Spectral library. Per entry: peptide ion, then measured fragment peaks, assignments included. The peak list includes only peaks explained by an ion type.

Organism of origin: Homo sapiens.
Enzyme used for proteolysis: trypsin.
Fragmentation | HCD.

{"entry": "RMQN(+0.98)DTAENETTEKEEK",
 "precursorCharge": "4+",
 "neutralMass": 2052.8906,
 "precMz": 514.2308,
 "peaks": {"646.260": [100, "b5+"],"288.149": [95, "b2+"],"618.781": [74, "y10++"],"609.776": [70, "y10-H2O++"],"654.300": [68, "y11++"],"102.055": [65, "imm(E)"],"554.261": [60, "y9++"],"416.207": [59, "b3+"],"129.103": [55, "y1-H2O+"],"173.092": [51, "TA internal"],"147.113": [46, "y1+"],"276.156": [44, "y2+"],"864.430": [40, "y7+"],"531.235": [39, "b4+"],"244.092": [36, "QN(+0.98) internal"],"763.381": [35, "y6+"],"747.312": [33, "b6+"],"258.145": [32, "y2-H2O+"],"729.292": [32, "b6-H2O+"],"130.087": [29, "y1-NH3+"],"704.825": [26, "y12++"],"145.097": [25, "TA-CO internal"],"231.062": [23, "N(+0.98)D internal"],"387.185": [23, "y3-H2O+"],"533.291": [22, "y4+"],"488.235": [20, "y8-H2O++"],"101.072": [20, "imm(Q)"],"260.154": [19, "a2+"],"201.087": [18, "AE internal"],"662.335": [18, "y5+"],"374.159": [17, "b6++"],"216.098": [16, "QN(+0.98)-CO internal"],"199.071": [15, "DT-H2O internal"],"497.241": [15, "y8++"],"365.153": [14, "b6-H2O++"],"155.082": [14, "TA-H2O internal"],"104.053": [9, "imm(M)"],"405.197": [9, "y3+"],"388.213": [9, "a3+"],"217.083": [8, "DT internal"],"818.339": [8, "b7+"],"993.476": [8, "y8+"],"629.230": [8, "b5-NH3+"],"1107.516": [8, "y9+"]}}
Probability: 95%